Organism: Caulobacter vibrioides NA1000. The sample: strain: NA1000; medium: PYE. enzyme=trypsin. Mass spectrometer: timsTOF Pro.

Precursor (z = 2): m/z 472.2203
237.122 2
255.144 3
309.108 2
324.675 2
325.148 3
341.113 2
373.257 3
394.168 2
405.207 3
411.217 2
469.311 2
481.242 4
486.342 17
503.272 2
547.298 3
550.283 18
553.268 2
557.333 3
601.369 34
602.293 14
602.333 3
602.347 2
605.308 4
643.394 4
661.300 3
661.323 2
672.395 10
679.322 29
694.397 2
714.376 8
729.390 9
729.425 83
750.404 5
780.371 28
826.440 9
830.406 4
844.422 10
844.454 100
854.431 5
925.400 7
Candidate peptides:
#1 YTEFMPR - 0.95
Modifications: none | Molecular formula: C43H62N10O12S | Error: -0.9 ppm | Share of listed intensity explained: 19% | Backbone bonds with an ion: 3 of 6 | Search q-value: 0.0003 | From protein: Uncharacterized protein (CCNA_00318, A0A0H3C499) | Location: 265-271 | Species: Caulobacter vibrioides | Order not shown by the fragments: F4-R7
Interpreted peaks:
237.122: a2
255.144: y2-NH3
394.168: b3
550.283: y4
661.323: y5-H2O
679.322: y5
780.371: y6
Another precursor seems to contribute: VDGADLVVR (2+), giving y3 373.257, y4 486.342, y5 601.369, y7 729.425, y8 844.454